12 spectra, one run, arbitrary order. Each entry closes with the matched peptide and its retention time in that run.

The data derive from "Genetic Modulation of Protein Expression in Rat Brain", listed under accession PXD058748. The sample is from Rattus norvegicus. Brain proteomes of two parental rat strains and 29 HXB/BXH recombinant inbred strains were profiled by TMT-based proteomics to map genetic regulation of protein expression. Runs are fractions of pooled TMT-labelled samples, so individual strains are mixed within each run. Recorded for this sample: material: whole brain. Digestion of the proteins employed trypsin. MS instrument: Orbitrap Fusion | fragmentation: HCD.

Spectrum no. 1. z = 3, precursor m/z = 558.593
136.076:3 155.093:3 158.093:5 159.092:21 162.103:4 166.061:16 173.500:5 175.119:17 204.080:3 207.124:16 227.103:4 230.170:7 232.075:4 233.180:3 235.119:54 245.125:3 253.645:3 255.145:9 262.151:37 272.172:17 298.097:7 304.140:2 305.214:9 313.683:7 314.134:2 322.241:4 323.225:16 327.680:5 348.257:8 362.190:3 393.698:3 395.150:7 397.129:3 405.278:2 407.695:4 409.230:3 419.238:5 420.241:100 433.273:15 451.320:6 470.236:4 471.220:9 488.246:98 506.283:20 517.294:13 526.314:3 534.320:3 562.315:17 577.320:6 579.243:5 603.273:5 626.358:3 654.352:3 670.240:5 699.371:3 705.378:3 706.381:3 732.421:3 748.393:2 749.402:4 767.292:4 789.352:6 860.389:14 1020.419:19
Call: [TMTpro]-DPHC[Carbamidomethyl]AWDPESR
Confidence: 99%
Annotated peaks: y1 at 175.119; y2 at 262.151; y4 at 488.246; y5 at 603.273; y6 at 789.352; y7 at 860.389; y8 at 1020.419; y9 2+ at 579.243; b1 at 420.241; b2 at 517.294; b3 at 654.352; b3 2+ at 327.680; b4 2+ at 407.695; y1-NH3 at 158.093; y2-NH3 at 245.125; y4-H2O at 470.236; y4-NH3 at 471.220; a3 at 626.358; int. C[Carbamidomethyl]A-CO at 204.080; int. PH-CO at 207.124; int. PE at 227.103; int. C[Carbamidomethyl]A at 232.075; int. PH at 235.119; int. HC[Carbamidomethyl] at 298.097; int. PES at 314.134; int. PHC[Carbamidomethyl] at 395.150; int. PHC[Carbamidomethyl]AWD at 767.292; Imm-W at 159.092; whole tag at 305.214
Recorded at 26.2 min

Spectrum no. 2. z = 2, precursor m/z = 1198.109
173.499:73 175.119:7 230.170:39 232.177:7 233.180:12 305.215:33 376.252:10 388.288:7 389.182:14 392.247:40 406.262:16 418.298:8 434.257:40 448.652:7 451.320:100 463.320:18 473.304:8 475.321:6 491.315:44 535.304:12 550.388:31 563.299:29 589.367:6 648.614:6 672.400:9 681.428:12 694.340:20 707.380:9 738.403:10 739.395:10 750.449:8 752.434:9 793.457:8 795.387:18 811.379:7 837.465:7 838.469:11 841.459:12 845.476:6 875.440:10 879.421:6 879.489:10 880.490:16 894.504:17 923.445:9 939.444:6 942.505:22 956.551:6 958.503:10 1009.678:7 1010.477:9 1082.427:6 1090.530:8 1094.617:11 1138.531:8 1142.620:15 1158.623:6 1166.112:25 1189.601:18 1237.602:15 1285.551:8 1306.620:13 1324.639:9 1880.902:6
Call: [TMTpro]-EEMTQSQVSITC[Carbamidomethyl]M[Oxidation]VK[TMTpro]
Confidence: 99%
Annotated peaks: y1 at 451.320; y2 at 550.388; y5 at 958.503; y7 at 1158.623; b1 at 434.257; b2 at 563.299; b3 at 694.340; b4 at 795.387; b5 at 923.445; b6 at 1010.477; b7 at 1138.531; b8 at 1237.602; b9 at 1324.639; y4-CH4SO at 793.457; y5-CH4SO at 894.504; y7-CH4SO at 1094.617; b9-H2O at 1306.620; b14-CH4SO at 1880.902; a1 at 406.262; a2 at 535.304; parent-CH4SO 2+ at 1166.112; parent-NH3 2+ at 1189.601; whole tag at 305.215
Recorded at 71.2 min

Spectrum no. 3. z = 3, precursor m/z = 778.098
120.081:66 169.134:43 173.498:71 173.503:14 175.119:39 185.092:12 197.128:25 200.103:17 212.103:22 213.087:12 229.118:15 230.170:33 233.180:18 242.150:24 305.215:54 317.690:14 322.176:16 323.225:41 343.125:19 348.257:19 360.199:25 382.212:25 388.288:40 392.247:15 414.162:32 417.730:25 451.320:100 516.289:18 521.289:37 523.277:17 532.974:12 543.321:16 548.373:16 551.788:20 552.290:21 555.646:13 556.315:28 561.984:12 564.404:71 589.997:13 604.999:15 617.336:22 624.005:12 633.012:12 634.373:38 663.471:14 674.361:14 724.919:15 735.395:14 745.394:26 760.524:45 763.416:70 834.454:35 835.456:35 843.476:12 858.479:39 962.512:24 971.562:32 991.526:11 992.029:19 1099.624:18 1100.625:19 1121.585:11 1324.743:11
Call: [TMTpro]-SELEAQTGLQILQTGVGQR
Confidence: 99%
Annotated peaks: y1 at 175.119; y3 at 360.199; y5 at 516.289; y6 at 617.336; y7 at 745.394; y8 at 858.479; y9 at 971.562; y10 at 1099.624; b1 at 392.247; b2 at 521.289; b3 at 634.373; b4 at 763.416; b5 at 834.454; b6 at 962.512; whole tag at 305.215; b5 M+1 at 835.456; y10 M+1 at 1100.625
Recorded at 87.9 min

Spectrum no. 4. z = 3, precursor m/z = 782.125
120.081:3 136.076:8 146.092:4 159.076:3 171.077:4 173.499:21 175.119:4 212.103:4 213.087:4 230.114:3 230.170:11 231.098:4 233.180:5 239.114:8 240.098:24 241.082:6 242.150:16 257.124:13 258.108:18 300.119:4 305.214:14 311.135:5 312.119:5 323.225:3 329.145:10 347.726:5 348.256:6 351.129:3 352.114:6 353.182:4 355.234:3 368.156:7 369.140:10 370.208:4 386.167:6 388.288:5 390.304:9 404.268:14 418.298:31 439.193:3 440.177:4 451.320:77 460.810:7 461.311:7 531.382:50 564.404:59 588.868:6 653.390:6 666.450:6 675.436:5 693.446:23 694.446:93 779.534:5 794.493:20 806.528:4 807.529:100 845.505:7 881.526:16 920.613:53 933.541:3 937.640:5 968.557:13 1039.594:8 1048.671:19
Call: [TMTpro]-LLYLLQQEASSTELK[TMTpro]
Confidence: 99%
Annotated peaks: y1 at 451.320; y2 at 564.404; y3 at 693.446; y4 at 794.493; y5 at 881.526; y6 at 968.557; y7 at 1039.594; b1 at 418.298; b2 at 531.382; b3 at 694.446; b4 at 807.529; b5 at 920.613; b6 at 1048.671; y3-H2O at 675.436; a1 at 390.304; a3 at 666.450; a4 at 779.534; int. AS at 159.076; int. TE-H2O at 213.087; int. QE-CO at 230.114; int. TE at 231.098; int. QE-H2O at 240.098; int. LQ at 242.150; int. QQ at 257.124; int. QE at 258.108; int. QEA-H2O at 311.135; int. QEA at 329.145; int. LLQ at 355.234; int. QQE-H2O at 368.156; int. LQQ at 370.208; int. QQE at 386.167; Imm-Y at 136.076; whole tag at 305.214
Recorded at 99.2 min

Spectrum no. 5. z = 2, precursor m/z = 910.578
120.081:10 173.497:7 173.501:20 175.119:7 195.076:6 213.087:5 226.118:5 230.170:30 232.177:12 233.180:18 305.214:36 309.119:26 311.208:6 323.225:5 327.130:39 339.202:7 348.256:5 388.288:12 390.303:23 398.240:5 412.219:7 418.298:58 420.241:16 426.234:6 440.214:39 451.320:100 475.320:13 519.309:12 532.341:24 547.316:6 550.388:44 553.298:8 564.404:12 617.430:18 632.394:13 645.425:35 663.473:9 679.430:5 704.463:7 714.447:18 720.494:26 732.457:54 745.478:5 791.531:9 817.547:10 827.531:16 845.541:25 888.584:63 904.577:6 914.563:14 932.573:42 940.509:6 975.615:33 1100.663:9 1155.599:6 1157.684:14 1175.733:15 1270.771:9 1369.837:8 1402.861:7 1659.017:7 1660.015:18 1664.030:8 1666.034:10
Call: [TMTpro]-LGGLSISPAGIVK[TMTpro]
Confidence: 99%
Annotated peaks: y1 at 451.320; y2 at 550.388; y3 at 663.473; y4 at 720.494; y5 at 791.531; y6 at 888.584; y7 at 975.615; y9 at 1175.733; y12 at 1402.861; b1 at 418.298; b2 at 475.320; b3 at 532.341; b4 at 645.425; b5 at 732.457; b6 at 845.541; b7 at 932.573; b9 at 1100.663; b10 at 1157.684; b11 at 1270.771; b12 at 1369.837; b5-H2O at 714.447; b6-H2O at 827.531; b7-H2O at 914.563; a1 at 390.303; a4 at 617.430; a5 at 704.463; a6 at 817.547; a7 at 904.577; int. PAG at 226.118; int. PAGI at 339.202; whole tag at 305.214
Recorded at 91.0 min

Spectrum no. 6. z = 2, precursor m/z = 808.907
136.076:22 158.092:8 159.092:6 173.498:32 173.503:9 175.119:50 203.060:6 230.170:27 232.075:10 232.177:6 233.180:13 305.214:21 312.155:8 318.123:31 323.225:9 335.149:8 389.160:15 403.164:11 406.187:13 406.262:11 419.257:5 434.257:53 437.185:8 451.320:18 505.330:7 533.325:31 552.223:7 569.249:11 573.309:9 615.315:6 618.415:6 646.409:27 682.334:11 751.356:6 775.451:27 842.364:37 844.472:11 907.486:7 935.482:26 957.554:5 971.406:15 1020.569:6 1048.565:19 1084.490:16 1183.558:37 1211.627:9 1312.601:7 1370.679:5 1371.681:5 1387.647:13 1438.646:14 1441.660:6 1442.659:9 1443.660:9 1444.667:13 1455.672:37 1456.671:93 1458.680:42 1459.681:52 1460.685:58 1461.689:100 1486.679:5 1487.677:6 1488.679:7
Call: [TMTpro]-EVIEC[Carbamidomethyl]LYAC[Carbamidomethyl]R
Confidence: 99%
Annotated peaks: y1 at 175.119; y2 at 335.149; y3 at 406.187; y4 at 569.249; y5 at 682.334; y6 at 842.364; y7 at 971.406; y8 at 1084.490; y9 at 1183.558; b1 at 434.257; b2 at 533.325; b3 at 646.409; b4 at 775.451; b5 at 935.482; b6 at 1048.565; b7 at 1211.627; y1-NH3 at 158.092; y2-NH3 at 318.123; y3-NH3 at 389.160; y4-NH3 at 552.223; a1 at 406.262; a2 at 505.330; a3 at 618.415; a5 at 907.486; a6 at 1020.569; int. AC[Carbamidomethyl] at 232.075; int. IEC[Carbamidomethyl] at 403.164; int. C[Carbamidomethyl]LY at 437.185; Imm-Y at 136.076; whole tag at 305.214
Recorded at 67.0 min

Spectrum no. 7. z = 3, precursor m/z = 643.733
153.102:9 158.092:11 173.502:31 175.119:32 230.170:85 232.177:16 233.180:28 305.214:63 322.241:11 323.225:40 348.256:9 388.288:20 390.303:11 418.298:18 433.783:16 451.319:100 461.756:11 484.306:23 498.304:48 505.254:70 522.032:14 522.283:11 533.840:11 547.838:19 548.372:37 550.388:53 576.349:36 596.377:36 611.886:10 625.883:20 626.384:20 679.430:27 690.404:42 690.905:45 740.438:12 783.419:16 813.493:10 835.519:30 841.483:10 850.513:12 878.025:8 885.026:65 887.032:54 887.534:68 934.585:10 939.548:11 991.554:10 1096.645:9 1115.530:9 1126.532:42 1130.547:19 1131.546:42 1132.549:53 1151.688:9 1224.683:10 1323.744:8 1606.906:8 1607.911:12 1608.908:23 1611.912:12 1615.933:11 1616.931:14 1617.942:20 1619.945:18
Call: [TMTpro]-K[TMTpro]EEVGVEVK[TMTpro]
Confidence: 99%
Annotated peaks: y1 at 451.319; y2 at 550.388; y3 at 679.430; y5 at 835.519; y6 at 934.585; b2 2+ at 433.783; b3 2+ at 498.304; b4 2+ at 547.838; b5 at 1151.688; b5 2+ at 576.349; b6 2+ at 625.883; b7 2+ at 690.404; whole tag at 305.214; b6 2+ M+1 at 626.384; b7 2+ M+1 at 690.905
Recorded at 41.4 min

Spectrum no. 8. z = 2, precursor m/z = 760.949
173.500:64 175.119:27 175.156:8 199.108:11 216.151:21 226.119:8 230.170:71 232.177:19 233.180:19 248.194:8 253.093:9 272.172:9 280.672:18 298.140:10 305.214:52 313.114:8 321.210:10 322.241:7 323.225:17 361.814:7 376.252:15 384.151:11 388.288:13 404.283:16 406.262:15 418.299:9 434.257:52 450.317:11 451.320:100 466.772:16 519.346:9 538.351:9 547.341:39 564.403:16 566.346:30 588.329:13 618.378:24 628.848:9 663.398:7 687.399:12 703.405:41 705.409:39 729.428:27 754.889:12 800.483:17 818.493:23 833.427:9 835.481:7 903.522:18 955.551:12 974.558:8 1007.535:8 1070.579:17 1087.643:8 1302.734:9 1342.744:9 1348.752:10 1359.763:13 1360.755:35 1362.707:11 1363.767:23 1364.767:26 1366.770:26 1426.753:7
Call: [TMTpro]-ELASLHDK[TMTpro]
Confidence: 99%
Annotated peaks: y1 at 451.320; y2 at 566.346; y3 at 703.405; y5 at 903.522; y6 at 974.558; y7 at 1087.643; b1 at 434.257; b2 at 547.341; b3 at 618.378; b4 at 705.409; b5 at 818.493; b6 at 955.551; b7 at 1070.579; b4-H2O at 687.399; b5-H2O at 800.483; a1 at 406.262; a2 at 519.346; whole tag at 305.214
Recorded at 35.5 min

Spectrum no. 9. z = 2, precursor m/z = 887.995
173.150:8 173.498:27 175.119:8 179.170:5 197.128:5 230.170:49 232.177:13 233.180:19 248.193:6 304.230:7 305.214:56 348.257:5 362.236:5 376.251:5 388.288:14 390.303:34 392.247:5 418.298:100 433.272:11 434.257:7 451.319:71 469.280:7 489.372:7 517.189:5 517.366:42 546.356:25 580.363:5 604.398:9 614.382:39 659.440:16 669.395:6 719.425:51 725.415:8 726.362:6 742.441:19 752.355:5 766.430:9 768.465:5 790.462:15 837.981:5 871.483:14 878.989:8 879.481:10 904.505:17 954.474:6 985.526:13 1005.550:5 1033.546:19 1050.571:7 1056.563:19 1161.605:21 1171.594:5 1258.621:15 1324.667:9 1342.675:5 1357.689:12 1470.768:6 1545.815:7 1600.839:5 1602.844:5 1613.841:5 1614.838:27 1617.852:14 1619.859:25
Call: [TMTpro]-LVSDANEQYK[TMTpro]
Confidence: 99%
Annotated peaks: y1 at 451.319; y2 at 614.382; y3 at 742.441; y4 at 871.483; y5 at 985.526; y6 at 1056.563; y7 at 1171.594; y8 at 1258.621; y9 at 1357.689; b1 at 418.298; b2 at 517.366; b3 at 604.398; b4 at 719.425; b5 at 790.462; b6 at 904.505; b7 at 1033.546; b8 at 1161.605; b9 at 1324.667; y3-NH3 at 725.415; a1 at 390.303; a2 at 489.372; a7 at 1005.550; parent-H2O 2+ at 878.989; parent-NH3 2+ at 879.481; whole tag at 305.214
Recorded at 42.7 min

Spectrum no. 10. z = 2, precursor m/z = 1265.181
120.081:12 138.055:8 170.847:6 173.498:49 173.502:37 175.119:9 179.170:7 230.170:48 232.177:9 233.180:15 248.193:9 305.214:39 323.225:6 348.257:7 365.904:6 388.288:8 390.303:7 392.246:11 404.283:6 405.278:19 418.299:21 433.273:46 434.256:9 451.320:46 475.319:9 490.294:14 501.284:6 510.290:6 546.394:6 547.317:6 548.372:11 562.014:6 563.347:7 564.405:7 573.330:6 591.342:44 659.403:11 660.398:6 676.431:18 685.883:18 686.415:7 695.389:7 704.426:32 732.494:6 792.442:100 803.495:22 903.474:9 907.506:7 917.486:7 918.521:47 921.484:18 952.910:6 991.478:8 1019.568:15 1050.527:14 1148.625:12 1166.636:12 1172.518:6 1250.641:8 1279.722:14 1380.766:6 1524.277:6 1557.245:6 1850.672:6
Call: [TMTpro]-QGTIVDTFLTVEEPK[TMTpro]ED
Confidence: 99%
Annotated peaks: y3 at 695.389; y4 at 792.442; y5 at 921.484; y6 at 1050.527; y8 at 1250.641; b1 at 433.273; b2 at 490.294; b3 at 591.342; b4 at 704.426; b5 at 803.495; b6 at 918.521; b7 at 1019.568; b8 at 1166.636; b9 at 1279.722; b10 at 1380.766; y5-H2O at 903.474; b3-H2O at 573.330; b4-H2O at 686.415; b8-H2O at 1148.625; a1 at 405.278; a3 at 563.347; a4 at 676.431; int. EPK[TMTpro] at 659.403; Imm-F at 120.081; whole tag at 305.214
Recorded at 92.8 min

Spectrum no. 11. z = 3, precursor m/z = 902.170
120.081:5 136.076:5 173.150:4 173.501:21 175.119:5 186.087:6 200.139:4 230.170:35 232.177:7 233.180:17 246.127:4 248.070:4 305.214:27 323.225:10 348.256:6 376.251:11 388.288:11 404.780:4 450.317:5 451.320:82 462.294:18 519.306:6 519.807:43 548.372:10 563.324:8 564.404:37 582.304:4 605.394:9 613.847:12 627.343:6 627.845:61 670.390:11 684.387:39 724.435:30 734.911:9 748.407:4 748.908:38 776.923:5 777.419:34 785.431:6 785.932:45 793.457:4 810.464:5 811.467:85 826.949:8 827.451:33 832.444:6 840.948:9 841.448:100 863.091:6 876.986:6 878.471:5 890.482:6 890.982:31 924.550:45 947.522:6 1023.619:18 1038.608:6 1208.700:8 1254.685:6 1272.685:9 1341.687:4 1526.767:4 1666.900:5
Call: [TMTpro]-AK[TMTpro]DDSELEGQVISC[Carbamidomethyl]LK[TMTpro]
Confidence: 99%
Annotated peaks: y1 at 451.320; y2 at 564.404; y3 at 724.435; y4 at 811.467; y5 at 924.550; y6 at 1023.619; y8 at 1208.700; y12 at 1666.900; b1 at 376.251; b2 2+ at 404.780; b3 2+ at 462.294; b4 at 1038.608; b4 2+ at 519.807; b5 2+ at 563.324; b6 at 1254.685; b6 2+ at 627.845; b7 2+ at 684.387; b8 2+ at 748.908; b9 2+ at 777.419; b10 2+ at 841.448; b11 2+ at 890.982; b12 2+ at 947.522; y4-H2O at 793.457; b10-H2O 2+ at 832.444; a1 at 348.256; int. GQ at 186.087; int. SC[Carbamidomethyl] at 248.070; whole tag at 305.214
Recorded at 77.4 min

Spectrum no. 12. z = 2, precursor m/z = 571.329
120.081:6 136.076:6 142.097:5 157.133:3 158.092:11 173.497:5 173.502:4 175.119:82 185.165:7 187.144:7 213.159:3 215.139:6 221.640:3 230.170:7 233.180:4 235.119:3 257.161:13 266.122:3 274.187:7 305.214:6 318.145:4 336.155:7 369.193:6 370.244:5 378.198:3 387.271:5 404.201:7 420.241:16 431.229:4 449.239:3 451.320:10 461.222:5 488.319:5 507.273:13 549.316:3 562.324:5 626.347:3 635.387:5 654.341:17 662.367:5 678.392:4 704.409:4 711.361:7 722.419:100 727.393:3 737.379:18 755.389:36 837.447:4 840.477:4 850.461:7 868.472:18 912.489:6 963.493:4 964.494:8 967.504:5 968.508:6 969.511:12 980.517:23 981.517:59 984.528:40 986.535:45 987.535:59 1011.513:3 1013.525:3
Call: [TMTpro]-DSFTLVR
Confidence: 99%
Annotated peaks: y1 at 175.119; y2 at 274.187; y3 at 387.271; y4 at 488.319; y5 at 635.387; y6 at 722.419; b1 at 420.241; b2 at 507.273; b3 at 654.341; b4 at 755.389; b5 at 868.472; y1-NH3 at 158.092; y2-NH3 at 257.161; y3-NH3 at 370.244; y6-H2O at 704.409; b4-H2O at 737.379; b5-H2O at 850.461; a3 at 626.347; a4 at 727.393; a5 at 840.477; parent-H2O 2+ at 562.324; int. LV-CO at 185.165; int. TL-CO at 187.144; int. LV at 213.159; int. TL at 215.139; int. SFT-H2O at 318.145; int. SFT at 336.155; int. SFTL at 449.239; Imm-F at 120.081; whole tag at 305.214
Recorded at 46.1 min